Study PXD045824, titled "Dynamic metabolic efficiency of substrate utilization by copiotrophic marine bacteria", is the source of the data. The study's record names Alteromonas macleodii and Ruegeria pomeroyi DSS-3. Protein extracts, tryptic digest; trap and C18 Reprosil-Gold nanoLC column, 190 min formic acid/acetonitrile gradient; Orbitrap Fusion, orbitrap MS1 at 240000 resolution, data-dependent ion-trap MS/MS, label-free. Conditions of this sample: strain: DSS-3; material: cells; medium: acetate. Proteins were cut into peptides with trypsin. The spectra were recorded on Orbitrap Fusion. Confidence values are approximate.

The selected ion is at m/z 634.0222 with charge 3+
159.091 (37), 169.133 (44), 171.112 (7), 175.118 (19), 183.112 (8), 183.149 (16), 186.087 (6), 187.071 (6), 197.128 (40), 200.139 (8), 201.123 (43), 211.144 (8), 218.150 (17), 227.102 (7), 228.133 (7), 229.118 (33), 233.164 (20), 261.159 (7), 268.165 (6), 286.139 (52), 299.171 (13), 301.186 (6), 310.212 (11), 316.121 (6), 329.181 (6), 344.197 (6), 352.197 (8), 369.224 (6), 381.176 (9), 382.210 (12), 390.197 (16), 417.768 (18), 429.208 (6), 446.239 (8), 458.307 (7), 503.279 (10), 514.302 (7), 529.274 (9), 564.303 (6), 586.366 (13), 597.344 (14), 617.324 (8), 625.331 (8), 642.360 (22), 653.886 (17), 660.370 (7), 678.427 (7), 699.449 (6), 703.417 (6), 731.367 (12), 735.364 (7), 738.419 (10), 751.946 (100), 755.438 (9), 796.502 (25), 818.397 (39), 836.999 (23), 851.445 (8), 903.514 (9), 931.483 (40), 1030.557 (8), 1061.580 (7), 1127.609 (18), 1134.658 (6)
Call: FLNALTIPVISNNLGDAK 0.99
Chemical formula: C86H142N22O26 | Theoretical neutral mass: 1899.0466 Da | Precursor mass error: -0.9 ppm | Backbone bonds with an ion: 12 of 17 | From protein: O-succinylhomoserine sulfhydrylase (metZ, Q5LTR2) | Position in protein: 325-342 | Measured neutral mass: 1899.045 Da | Order taken from the database: F1-L2, N3-A4, L5-T6, G15-D16, A17-K18
Matched peaks:
159.091 37 ?
169.133 44 ?
171.112 7 ?
175.118 19 ?
183.112 8 ?
183.149 16 ?
186.087 6 ?
187.071 6 ?
197.128 40 ?
200.139 8 y2-H2O
201.123 43 y2-NH3
211.144 8 ?
218.150 17 y2
227.102 7 ?
228.133 7 ?
229.118 33 ?
233.164 20 a2
261.159 7 b2
268.165 6 ?
286.139 52 int LGD
299.171 13 int LNA
301.186 6 ?
310.212 11 int IPV
316.121 6 ?
329.181 6 ?
344.197 6 ?
352.197 8 ?
369.224 6 ?
381.176 9 ?
382.210 12 ?
390.197 16 y4
417.768 18 ?
429.208 6 b4-NH3
446.239 8 b4
458.307 7 ?
503.279 10 y5
514.302 7 ?
529.274 9 ?
564.303 6 y11++
586.366 13 ?
597.344 14 ?
617.324 8 y6
625.331 8 int PVISNN
642.360 22 b6-H2O
653.886 17 ?
660.370 7 b6
678.427 7 ?
699.449 6 ?
703.417 6 ?
731.367 12 y7
735.364 7 ?
738.419 10 ?
751.946 100 ?
755.438 9 b7-H2O
796.502 25 ?
818.397 39 y8
836.999 23 ?
851.445 8 ?
903.514 9 ?
931.483 40 y9
1030.557 8 y10
1061.580 7 ?
1127.609 18 y11
1134.658 6 ?